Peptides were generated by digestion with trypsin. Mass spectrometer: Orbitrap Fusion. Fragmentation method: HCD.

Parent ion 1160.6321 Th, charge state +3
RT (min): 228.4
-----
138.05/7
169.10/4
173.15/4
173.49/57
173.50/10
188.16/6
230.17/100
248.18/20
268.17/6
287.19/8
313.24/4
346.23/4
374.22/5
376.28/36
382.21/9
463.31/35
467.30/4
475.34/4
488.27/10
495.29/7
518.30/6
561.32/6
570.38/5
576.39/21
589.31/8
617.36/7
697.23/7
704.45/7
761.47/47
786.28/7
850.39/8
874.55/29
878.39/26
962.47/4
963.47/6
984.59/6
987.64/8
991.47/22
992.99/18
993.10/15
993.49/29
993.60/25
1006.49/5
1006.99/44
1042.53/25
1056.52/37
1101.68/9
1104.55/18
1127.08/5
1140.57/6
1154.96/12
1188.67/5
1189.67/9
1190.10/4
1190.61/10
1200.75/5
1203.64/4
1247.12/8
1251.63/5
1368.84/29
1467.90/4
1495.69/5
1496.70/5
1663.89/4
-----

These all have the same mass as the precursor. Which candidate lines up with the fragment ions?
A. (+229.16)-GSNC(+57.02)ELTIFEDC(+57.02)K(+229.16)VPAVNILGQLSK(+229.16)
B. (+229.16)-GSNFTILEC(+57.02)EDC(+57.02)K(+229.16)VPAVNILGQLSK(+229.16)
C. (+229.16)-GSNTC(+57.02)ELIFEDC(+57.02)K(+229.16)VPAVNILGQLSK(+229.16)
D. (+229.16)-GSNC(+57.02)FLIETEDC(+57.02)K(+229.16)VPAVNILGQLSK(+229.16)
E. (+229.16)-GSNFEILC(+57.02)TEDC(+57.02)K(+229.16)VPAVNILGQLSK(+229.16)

Answer: C

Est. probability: 0.99
Annotated peaks: 376.28 is y1, 463.31 is y2, 576.39 is y3, 704.45 is y4, 761.47 is y5, 874.55 is y6, 987.64 is y7, 1101.68 is y8, 1200.75 is y9, 1368.84 is y11, 1467.90 is y12, 993.10 is y14^2, 1188.67 is y17^2, 287.19 is b1, 374.22 is b2, 488.27 is b3, 589.31 is b4, 878.39 is b6, 991.47 is b7, 1104.55 is b8, 1251.63 is b9, 1495.69 is b11, 1006.99 is b13^2, 1056.52 is b14^2, 1140.57 is b16^2, 1190.10 is b17^2, 1247.12 is b18^2, 984.59 is y14-17^2, 346.23 is a2, 561.32 is a4, 850.39 is a6, 963.47 is a7, 1154.96 is prec-17^3, 169.10 is int(PA), 268.17 is int(VPA), 382.21 is int(PAVN), 495.29 is int(PAVNI), 518.30 is int(C(+57.02)K(+229.16)), 617.36 is int(C(+57.02)K(+229.16)V), 230.17 is intact tag, 993.60 is y14^2 M+1, 1190.61 is b17^2 M+1, 1496.70 is b11 M+1